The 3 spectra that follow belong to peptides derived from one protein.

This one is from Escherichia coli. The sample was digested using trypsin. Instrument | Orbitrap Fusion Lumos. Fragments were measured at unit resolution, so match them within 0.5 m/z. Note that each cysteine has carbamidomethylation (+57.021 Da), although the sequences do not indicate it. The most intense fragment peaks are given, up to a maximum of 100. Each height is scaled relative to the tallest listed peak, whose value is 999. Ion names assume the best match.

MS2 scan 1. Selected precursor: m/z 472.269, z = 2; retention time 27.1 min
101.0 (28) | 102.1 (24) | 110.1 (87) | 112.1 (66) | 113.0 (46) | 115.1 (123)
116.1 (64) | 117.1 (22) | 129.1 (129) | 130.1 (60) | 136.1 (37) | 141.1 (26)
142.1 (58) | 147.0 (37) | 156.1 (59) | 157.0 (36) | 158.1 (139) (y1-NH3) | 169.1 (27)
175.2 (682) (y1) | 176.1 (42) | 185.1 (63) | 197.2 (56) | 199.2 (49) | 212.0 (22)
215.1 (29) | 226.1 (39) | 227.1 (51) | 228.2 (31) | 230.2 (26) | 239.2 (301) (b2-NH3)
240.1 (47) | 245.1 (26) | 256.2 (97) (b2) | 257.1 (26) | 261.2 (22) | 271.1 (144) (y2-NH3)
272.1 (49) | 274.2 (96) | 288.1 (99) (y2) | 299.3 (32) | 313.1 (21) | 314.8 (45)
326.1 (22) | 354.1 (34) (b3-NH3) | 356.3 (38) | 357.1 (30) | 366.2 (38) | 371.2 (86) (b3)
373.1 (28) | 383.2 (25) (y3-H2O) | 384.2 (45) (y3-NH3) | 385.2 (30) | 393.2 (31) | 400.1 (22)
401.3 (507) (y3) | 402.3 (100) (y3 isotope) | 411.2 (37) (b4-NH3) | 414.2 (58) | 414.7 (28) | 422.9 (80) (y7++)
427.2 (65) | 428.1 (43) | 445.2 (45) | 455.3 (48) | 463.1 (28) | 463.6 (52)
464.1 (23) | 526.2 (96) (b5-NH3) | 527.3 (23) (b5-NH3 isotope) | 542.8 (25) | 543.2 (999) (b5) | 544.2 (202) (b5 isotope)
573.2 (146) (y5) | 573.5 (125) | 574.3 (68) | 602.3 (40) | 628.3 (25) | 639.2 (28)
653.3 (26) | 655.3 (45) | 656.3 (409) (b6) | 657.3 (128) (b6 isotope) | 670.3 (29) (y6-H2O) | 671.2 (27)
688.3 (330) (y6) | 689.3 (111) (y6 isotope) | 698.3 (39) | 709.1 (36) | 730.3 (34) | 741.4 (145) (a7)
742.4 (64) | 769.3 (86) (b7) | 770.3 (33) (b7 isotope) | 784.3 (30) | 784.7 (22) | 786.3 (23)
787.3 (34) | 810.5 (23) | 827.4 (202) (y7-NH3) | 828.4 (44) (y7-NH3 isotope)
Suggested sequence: VRDGDIIR
ID confidence: 99%

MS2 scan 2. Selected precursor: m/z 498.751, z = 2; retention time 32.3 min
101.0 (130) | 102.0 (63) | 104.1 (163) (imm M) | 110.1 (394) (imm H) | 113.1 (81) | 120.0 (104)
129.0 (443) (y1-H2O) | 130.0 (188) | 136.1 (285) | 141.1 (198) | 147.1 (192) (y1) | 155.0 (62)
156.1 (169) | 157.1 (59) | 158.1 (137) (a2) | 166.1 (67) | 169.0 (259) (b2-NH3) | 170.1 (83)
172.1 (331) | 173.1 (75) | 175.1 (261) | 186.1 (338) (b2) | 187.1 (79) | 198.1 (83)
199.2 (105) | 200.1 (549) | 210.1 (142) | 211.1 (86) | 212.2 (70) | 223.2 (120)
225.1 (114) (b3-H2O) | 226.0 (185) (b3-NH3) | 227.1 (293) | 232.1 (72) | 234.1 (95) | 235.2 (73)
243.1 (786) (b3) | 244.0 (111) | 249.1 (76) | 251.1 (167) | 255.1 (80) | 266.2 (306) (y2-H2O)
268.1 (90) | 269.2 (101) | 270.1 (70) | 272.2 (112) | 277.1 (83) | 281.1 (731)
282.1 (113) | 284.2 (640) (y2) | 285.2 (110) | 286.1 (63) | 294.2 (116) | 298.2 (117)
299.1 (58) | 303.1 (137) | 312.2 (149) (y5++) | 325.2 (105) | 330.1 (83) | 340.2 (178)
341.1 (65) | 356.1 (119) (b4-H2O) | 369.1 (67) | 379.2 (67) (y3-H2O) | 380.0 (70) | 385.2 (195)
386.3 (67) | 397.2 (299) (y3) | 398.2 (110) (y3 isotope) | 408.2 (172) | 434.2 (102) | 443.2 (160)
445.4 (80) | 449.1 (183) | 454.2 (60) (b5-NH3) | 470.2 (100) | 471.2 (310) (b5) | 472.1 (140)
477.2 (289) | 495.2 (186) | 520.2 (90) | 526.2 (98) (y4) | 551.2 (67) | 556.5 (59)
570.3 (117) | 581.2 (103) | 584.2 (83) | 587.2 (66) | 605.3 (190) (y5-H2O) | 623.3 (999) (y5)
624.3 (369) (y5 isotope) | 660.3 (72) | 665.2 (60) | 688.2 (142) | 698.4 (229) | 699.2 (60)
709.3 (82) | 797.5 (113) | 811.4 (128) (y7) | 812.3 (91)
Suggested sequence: ANGMPELHK
ID confidence: 99%

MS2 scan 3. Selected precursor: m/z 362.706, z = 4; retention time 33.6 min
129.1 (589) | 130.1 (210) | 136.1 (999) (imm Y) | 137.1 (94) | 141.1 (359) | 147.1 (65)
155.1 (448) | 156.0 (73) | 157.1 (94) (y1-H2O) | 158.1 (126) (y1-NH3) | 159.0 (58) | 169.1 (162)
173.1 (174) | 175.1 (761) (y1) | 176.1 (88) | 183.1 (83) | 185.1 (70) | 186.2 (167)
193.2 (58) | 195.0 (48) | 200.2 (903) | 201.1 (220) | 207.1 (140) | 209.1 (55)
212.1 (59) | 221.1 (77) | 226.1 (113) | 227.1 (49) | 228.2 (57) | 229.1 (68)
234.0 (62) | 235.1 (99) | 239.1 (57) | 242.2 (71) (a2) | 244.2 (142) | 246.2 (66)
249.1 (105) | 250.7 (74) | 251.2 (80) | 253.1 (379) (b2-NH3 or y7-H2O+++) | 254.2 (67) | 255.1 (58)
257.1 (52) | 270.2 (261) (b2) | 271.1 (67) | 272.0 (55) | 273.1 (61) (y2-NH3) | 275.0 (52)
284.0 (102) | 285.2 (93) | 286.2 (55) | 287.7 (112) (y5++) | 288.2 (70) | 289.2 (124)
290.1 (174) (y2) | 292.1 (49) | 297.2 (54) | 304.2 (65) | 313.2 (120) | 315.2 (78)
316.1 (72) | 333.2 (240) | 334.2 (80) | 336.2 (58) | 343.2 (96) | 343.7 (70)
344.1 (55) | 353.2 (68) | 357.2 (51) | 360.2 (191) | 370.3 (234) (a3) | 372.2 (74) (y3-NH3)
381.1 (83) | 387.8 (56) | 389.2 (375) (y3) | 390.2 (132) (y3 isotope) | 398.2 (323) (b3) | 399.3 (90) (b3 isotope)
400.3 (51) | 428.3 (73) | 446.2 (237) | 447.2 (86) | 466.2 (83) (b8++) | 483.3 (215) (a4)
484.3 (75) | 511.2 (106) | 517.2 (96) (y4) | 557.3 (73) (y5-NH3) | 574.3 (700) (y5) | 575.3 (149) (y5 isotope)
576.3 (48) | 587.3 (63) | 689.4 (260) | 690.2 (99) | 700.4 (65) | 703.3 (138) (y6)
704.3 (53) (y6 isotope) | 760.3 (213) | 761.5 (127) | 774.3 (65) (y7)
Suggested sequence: IRQLYAEGKVDR
ID confidence: 99%

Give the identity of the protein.
Phosphogluconate dehydratase (edd, P0ADF7).

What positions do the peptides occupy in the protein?
IRQLYAEGKVDR (193-204), ANGMPELHK (481-489), VRDGDIIR (538-545).

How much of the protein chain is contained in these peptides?
In residues: 29 of 603, or 5%.